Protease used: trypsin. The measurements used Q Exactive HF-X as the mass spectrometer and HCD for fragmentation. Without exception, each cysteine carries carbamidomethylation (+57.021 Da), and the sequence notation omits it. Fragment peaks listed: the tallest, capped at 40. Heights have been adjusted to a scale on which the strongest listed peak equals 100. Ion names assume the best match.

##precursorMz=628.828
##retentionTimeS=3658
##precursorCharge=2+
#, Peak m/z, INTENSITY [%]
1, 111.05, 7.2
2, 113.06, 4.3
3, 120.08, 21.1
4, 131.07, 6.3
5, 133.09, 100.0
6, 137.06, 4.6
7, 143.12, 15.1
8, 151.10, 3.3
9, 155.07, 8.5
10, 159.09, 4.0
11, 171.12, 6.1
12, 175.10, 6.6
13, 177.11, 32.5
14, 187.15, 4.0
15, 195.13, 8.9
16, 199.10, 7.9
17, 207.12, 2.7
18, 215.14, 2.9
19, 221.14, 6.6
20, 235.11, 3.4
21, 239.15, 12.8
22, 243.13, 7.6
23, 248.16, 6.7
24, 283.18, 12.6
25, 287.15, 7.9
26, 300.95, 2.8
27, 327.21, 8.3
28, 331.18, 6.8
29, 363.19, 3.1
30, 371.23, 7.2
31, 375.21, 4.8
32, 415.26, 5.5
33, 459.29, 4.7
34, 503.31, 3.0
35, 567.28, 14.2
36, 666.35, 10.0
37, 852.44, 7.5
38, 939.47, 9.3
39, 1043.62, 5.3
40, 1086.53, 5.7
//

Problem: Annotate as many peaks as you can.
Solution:
m/z 248.16: y2 +TK
m/z 363.19: y3 +D
m/z 567.28: y5 +GF
m/z 666.35: y6 +V
m/z 852.44: y7 +W
m/z 939.47: y8 +S
m/z 1086.53: y9 +F
m/z 171.12: b2 +GI
m/z 143.12: a2
m/z 120.08: F immonium
m/z 159.09: W immonium

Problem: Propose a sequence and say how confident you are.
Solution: GIFSWVGFDTK 99%